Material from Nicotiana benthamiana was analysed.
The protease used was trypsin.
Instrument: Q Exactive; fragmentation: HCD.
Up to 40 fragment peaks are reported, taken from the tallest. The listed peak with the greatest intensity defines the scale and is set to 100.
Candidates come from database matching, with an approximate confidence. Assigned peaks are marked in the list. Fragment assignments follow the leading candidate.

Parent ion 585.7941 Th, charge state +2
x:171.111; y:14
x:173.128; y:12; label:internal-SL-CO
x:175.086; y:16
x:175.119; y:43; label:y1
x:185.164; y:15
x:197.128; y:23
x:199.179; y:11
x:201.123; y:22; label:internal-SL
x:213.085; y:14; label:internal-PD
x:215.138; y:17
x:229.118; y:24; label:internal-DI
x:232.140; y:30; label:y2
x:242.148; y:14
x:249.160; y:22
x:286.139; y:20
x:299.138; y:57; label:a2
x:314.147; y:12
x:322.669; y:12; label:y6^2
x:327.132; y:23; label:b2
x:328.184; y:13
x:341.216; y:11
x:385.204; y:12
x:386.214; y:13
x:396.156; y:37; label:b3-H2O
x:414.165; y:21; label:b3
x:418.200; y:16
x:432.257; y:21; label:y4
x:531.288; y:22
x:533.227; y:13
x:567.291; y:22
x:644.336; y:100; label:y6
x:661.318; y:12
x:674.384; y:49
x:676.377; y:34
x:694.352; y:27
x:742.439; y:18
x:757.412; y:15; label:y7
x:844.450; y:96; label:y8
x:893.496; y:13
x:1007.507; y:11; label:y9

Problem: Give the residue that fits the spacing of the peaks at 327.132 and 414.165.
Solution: The difference is 87.033, which corresponds to serine (S), residue mass 87.032.

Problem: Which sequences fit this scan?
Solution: YYSLPDISGR
Probability: 99%